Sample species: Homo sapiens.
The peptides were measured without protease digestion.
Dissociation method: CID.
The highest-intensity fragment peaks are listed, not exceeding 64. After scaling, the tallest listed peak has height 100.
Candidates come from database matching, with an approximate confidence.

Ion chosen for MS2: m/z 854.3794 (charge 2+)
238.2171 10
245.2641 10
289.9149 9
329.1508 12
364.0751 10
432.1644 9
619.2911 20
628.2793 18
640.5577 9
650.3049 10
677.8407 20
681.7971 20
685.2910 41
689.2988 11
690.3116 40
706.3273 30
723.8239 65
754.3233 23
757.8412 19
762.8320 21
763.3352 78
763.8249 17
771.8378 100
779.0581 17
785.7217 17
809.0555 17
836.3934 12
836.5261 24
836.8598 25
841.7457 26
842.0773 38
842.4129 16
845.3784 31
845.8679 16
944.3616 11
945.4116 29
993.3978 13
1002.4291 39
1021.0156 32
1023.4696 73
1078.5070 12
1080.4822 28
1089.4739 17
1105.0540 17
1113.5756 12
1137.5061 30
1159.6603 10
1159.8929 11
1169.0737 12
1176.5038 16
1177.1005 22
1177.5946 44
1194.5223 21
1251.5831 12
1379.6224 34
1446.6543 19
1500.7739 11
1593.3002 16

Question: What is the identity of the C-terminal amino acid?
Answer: Phenylalanine (F).

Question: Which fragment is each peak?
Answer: 329.1508 -> y2 | 628.2793 -> y6 | 685.2910 -> y7 | 945.4116 -> y9 | 1002.4291 -> y10 | 1089.4739 -> y11 | 1176.5038 -> y12 | 1446.6543 -> y15 | 723.8239 -> y15²⁺ | 619.2911 -> b6 | 706.3273 -> b7 | 763.3352 -> b8 | 1023.4696 -> b10 | 1080.4822 -> b11 | 1137.5061 -> b12 | 1194.5223 -> b13 | 1379.6224 -> b15 | 690.3116 -> b15²⁺ | 771.8378 -> b16²⁺ | 689.2988 -> b7-NH3 | 681.7971 -> b15-NH3²⁺ | 762.8320 -> b16-H2O²⁺ | 845.3784 -> p-H2O²⁺ | 845.8679 -> p-NH3²⁺

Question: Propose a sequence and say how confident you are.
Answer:
1. NFGGRSSGPYGGGGQYF (confidence 99%)

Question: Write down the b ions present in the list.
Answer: b6, b7, b8, b10, b11, b12, b13, b15 and b16.

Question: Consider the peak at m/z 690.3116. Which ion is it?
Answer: The m/z 690.3116 peak is b15²⁺, meaning the first 15 residues (NFGGRSSGPYGGGGQ), charge 2+.

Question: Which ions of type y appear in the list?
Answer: y2, y6, y7, y9, y10, y11, y12 and y15.

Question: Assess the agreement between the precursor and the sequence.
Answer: The expected m/z is 854.3791, making the error +0.3 ppm.